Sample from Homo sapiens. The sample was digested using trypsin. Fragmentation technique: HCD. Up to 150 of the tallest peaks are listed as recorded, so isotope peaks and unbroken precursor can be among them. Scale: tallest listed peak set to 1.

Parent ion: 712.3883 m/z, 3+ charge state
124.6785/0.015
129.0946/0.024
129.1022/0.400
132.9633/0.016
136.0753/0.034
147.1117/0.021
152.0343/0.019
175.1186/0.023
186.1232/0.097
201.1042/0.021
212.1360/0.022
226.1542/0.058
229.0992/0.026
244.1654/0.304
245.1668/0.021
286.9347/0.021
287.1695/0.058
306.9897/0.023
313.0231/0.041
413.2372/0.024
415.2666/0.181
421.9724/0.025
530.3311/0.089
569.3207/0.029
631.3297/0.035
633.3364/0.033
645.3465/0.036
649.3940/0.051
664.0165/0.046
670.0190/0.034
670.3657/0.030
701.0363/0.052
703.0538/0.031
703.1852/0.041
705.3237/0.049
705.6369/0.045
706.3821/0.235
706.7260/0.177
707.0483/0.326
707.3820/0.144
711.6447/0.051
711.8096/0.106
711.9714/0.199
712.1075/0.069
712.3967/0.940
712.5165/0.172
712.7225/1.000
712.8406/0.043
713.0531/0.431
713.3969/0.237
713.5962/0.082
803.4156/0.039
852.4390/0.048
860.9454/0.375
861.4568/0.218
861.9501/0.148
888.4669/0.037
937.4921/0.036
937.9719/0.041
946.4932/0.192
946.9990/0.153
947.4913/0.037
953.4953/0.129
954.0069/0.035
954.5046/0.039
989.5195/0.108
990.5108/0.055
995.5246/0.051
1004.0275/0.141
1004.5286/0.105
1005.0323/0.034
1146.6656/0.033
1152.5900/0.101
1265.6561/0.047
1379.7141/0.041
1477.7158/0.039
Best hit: KTGKPMINLYTDKDTGKPK (confidence 99%)
PTMs: none | Formula: C94H159N25O29S | Explained intensity: 41% | From protein: TATA-binding protein-associated factor 2N (TAF15, Q92804) | Stretches of unproven order: P5-I7, D12-K13, T15-K17
Assigned peaks: 129.1022 [y1-H2O] | 136.0753 [immonium Y] | 147.1117 [y1] | 186.1232 [int GK] | 201.1042 [int PM-CO] | 212.1360 [b2-H2O] | 226.1542 [y2-H2O] | 229.0992 [int PM] | 244.1654 [y2] | 245.1668 [y2 M+1] | 287.1695 [b3] | 415.2666 [b4] | 530.3311 [y5] | 633.3364 [y11++] | 645.3465 [y6] | 706.3821 [precursor-H2O+++] | 706.7260 [precursor-NH3+++] | 803.4156 [b14++] | 852.4390 [y15-NH3++] | 860.9454 [y15++] | 888.4669 [y8] | 937.4921 [b17-H2O++] | 937.9719 [b17-NH3++] | 946.4932 [b17++] | 946.9990 [b17++ M+1] | 953.4953 [y17++] | 989.5195 [y9] | 995.5246 [y18-NH3++] | 1004.0275 [y18++] | 1004.5286 [y18++ M+1] | 1005.0323 [y18++ M+2] | 1152.5900 [y10] | 1265.6561 [y11] | 1379.7141 [y12]